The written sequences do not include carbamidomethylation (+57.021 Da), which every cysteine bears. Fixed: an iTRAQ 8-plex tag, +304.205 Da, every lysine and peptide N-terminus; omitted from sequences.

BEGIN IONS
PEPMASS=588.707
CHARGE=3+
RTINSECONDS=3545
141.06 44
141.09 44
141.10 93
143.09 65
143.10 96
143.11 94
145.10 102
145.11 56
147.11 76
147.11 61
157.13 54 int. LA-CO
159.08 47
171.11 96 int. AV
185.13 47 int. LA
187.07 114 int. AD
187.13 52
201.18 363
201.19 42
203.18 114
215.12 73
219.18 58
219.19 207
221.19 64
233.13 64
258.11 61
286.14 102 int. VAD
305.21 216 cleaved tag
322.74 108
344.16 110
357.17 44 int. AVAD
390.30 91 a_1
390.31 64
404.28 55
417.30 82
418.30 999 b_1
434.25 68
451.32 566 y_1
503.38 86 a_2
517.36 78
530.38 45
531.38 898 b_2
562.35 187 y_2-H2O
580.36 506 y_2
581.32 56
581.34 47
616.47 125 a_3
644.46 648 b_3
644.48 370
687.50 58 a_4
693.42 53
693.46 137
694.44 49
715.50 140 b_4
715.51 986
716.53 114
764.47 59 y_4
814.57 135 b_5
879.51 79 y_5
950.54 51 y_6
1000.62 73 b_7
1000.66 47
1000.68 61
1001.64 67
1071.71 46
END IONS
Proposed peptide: ILLAVADALEK
Certainty: 99%
Mods: only the fixed ones
Monoisotopic mass: 1763.1018 Da
Backbone bonds with an ion: 9 of 10
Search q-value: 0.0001
Order not shown by the fragments: A8-L9

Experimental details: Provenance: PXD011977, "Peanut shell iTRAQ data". The sample analysed here came from Arachis hypogaea. Experimental condition: run type: fraction series; material: shell; extract: high-pH reversed-phase peptide fraction; itraq channels: mixed treatment conditions. The sample was digested using trypsin. Note that the instrument was TripleTOF 5600.